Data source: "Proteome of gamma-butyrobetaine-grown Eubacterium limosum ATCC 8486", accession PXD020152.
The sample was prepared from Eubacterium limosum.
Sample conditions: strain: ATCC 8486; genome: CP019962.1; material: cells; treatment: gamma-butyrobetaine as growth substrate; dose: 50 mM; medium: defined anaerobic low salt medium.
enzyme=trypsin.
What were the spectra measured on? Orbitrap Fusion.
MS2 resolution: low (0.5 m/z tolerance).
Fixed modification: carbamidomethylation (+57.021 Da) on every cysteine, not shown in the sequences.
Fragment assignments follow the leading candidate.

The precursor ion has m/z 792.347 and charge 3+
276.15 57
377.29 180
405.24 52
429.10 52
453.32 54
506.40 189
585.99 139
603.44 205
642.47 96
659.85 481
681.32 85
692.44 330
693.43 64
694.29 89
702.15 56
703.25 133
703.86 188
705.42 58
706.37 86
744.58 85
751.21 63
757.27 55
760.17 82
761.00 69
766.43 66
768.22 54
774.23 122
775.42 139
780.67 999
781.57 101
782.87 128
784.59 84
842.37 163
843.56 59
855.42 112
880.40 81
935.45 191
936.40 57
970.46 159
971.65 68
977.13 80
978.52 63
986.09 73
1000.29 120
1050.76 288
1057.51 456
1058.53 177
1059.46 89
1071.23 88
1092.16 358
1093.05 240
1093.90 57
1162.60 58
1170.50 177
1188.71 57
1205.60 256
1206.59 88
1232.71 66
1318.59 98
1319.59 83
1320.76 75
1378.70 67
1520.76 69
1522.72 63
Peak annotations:
276.15 → y2 +TR
377.29 → y3 +T
506.40 → y4 +E
692.44 → y5 +W
855.42 → y6 +Y
970.46 → y7 +D
1057.51 → y8 +S
1170.50 → y9 +I
585.99 → y9^2+
642.47 → y10^2+ +L
706.37 → y11^2+ +Q
986.09 → y16^2+
405.24 → b4
1205.60 → b11
603.44 → b11^2+
1318.59 → b12 +I
659.85 → b12^2+
703.25 → b13^2+ +S
1520.76 → b14 +D
842.37 → b15^2+ +Y
935.45 → b16^2+ +W
1000.29 → b17^2+ +E
1050.76 → b18^2+ +T
977.13 → y16-H2O^2+
1071.23 → y18-H2O^2+
694.29 → b13-H2O^2+
1092.16 → b19-H2O^2+
693.43 → y5 isotope
971.65 → y7 isotope
1058.53 → y8 isotope
1206.59 → b11 isotope
1319.59 → b12 isotope
Proposed peptide: DTGMSEDDLQLISDYWETTR, probability 0.99
PTMs: none
Monoisotopic mass: 2374.0271 Da
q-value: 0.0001
Precursor neutral mass: 2374.019 Da